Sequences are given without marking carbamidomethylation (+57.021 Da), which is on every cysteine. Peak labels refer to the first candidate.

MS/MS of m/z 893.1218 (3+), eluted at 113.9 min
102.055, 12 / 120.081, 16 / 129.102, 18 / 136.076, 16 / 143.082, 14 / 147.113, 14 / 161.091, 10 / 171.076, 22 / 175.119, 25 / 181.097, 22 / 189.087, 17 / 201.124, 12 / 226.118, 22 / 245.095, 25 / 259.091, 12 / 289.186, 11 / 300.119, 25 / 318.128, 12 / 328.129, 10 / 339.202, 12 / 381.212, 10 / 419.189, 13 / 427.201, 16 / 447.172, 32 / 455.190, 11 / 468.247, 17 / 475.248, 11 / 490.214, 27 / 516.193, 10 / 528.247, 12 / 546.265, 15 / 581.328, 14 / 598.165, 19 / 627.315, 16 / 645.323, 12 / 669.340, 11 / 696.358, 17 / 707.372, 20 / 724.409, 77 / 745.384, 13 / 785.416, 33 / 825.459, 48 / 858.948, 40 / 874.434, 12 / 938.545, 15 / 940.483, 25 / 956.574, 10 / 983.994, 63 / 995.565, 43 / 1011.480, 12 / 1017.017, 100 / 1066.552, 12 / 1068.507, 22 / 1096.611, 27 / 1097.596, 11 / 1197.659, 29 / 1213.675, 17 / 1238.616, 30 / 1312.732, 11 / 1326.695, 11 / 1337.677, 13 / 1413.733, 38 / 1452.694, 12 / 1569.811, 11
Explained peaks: [(147.113, "y1"), (289.186, "y3"), (475.248, "y5"), (745.384, "y8"), (874.434, "y9"), (1011.480, "y10"), (1068.507, "y11"), (1238.616, "y13"), (1337.677, "y14"), (669.340, "y14++"), (1452.694, "y15"), (1017.017, "y20++"), (245.095, "b2"), (546.265, "b5"), (645.323, "b6"), (1066.552, "b20++"), (129.102, "y1-H2O"), (201.124, "y2-NH3"), (181.097, "b2-CH4SO"), (328.129, "b3-H2O"), (381.212, "b4-CH4SO"), (427.201, "b4-H2O"), (528.247, "b5-H2O"), (581.328, "b6-CH4SO"), (627.315, "b6-H2O"), (339.202, "int. PQL"), (468.247, "int. PQLE"), (696.358, "int. PQLELD"), (102.055, "immonium E")]
Shortlist: {"M(+15.99)PTVTVPQLELDVGLGHEAQAGEAAK": "high, 99%"}
Mods: oxidation on M1; Formula: C115H189N31O40S; Cleavages seen: 14 of 25; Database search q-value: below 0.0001; Protein match: Periaxin (Prx, O55103); Location: 1149-1174; Protein's organism: Mus musculus; Measured neutral mass: 2676.344 Da

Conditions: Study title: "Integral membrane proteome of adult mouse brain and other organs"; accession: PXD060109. Organism of origin: Mus musculus. The sample: genotype: wild type; material: skeletal muscle; extract: integral membrane fraction (carbonate-extracted); time: adult. Protease used: trypsin.